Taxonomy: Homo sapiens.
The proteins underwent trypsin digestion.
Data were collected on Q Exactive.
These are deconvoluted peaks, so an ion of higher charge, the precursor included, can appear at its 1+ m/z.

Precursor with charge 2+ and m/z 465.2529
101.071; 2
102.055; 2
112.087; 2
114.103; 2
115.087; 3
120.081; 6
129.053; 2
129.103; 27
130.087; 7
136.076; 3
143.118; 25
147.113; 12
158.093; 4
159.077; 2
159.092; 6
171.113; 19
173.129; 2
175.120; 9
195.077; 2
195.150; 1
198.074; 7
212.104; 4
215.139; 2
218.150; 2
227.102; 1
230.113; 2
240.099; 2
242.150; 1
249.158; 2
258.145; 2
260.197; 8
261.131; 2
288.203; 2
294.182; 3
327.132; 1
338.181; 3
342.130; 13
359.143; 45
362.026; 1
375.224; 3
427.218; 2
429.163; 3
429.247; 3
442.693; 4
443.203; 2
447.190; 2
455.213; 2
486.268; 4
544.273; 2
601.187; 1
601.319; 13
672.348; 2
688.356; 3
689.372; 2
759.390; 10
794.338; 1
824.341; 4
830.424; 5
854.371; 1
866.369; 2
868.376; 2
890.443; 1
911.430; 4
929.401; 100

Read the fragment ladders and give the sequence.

The precursor is at m/z 465.2529, its charge is 2+, and its neutral mass is 928.491 Da.

Reading the y ions from the C-terminus, with water plus a proton (19.018) as the start:
y1 147.113: +128.095 = K
y2 260.197: +113.084 = L/I
y3 375.224: +115.027 = D
y5 601.319: +226.095 = a mass that would fit E + P
y6 688.356: +87.037 = S
y7 759.390: +71.034 = A
y8 830.424: +71.034 = A
What remains between the final y ion and the whole peptide (MH+)? 99.07 = V

b ladder as read from the N-terminus, with a proton (1.007) as the base:
b2 171.113: +170.106 = a mass that would fit A + V, or G + L/I
b3 242.150: +71.037 = A

These steps get as far as VAAS[226.095]DLK, leaving the gaps open. Leu and Ile weigh the same, so both are written L.

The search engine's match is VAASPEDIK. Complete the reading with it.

226.095 = PE (calculated 226.095)
The peptide's calculated mass is 928.487 Da.

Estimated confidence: very high, 99%
Peak assignments: 147.113 (y1+) | 260.197 (y2+) | 375.224 (y3+) | 601.319 (y5+) | 688.356 (y6+) | 759.390 (y7+) | 830.424 (y8+) | 171.113 (b2+) | 242.150 (b3+) | 129.103 (y1-H2O+) | 130.087 (y1-NH3+) | 143.118 (a2+) | 212.104 (int. AAS-H2O) | 230.113 (int. AAS) | 342.130 (int. PED) | 429.163 (int. SPED) | 455.213 (int. PEDI) | 102.055 (imm(E))